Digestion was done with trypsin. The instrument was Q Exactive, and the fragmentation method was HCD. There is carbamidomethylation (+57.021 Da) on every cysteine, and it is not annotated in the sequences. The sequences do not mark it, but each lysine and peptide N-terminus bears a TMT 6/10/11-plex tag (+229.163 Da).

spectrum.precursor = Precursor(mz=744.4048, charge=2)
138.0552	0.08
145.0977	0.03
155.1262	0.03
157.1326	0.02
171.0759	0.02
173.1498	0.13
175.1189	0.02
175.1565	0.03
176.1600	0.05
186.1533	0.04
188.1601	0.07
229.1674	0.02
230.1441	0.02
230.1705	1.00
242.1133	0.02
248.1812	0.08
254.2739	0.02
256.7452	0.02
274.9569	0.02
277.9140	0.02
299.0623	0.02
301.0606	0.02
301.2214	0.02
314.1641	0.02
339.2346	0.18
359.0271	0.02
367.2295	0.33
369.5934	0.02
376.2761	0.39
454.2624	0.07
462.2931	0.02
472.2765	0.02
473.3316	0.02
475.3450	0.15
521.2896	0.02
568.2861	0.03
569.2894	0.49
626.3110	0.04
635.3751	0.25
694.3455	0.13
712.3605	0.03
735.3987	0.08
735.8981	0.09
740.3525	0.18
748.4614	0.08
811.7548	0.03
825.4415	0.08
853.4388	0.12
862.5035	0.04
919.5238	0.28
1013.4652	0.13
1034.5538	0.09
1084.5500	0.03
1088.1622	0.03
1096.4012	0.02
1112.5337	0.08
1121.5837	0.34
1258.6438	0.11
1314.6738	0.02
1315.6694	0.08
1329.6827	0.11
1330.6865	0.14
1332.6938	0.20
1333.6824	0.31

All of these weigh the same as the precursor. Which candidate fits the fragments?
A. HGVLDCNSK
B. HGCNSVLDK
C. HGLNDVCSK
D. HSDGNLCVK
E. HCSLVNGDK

D. The b and y ions that match come to 4 for A, 4 for B, 4 for C, 16 for D and 4 for E.

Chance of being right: 99%
Marked peaks:
ion	m/z
y1 +K	376.2761
y2 +V	475.3450
y3 +C	635.3751
y4 +L	748.4614
y5 +N	862.5035
y6 +G	919.5238
y7 +D	1034.5538
y8 +S	1121.5837
b1 +H	367.2295
b2 +S	454.2624
b3 +D	569.2894
b4 +G	626.3110
b5 +N	740.3525
b6 +L	853.4388
b7 +C	1013.4652
b8 +V	1112.5337
a1	339.2346
a5	712.3605
a6	825.4415
precursor-H2O^2+	735.3987
precursor-NH3^2+	735.8981
cleaved tag	230.1705